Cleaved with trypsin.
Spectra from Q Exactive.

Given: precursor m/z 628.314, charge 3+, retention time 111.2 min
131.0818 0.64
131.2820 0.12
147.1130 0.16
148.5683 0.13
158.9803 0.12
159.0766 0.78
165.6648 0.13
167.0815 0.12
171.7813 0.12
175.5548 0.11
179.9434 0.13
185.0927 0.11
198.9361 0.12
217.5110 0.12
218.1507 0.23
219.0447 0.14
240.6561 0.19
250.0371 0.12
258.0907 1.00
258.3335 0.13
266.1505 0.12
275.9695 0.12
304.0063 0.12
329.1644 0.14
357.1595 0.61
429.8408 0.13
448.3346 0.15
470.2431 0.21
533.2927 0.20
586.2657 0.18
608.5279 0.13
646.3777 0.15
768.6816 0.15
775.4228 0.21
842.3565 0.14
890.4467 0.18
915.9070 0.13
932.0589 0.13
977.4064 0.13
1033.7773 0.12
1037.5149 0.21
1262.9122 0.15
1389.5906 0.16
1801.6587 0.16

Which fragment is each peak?
m/z 147.1130: y1+
m/z 218.1507: y2+
m/z 533.2927: y5+
m/z 646.3777: y6+
m/z 775.4228: y7+
m/z 890.4467: y8+
m/z 1037.5149: y9+
m/z 159.0766: b2+
m/z 586.2657: b6+
m/z 131.0818: a2+
m/z 357.1595: int. PC[+57.0215]V
m/z 470.2431: int. PC[+57.0215]VL

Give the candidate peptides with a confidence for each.
* SAAPC[+57.0215]VLFFDELDSIAK [confident]

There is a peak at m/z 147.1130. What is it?
The peak at m/z 147.1130 is the ion y1+, which here means the last residue (K), charge 1+.

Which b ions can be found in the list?
b2 and b6.

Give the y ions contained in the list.
y1, y2, y5, y6, y7, y8 and y9.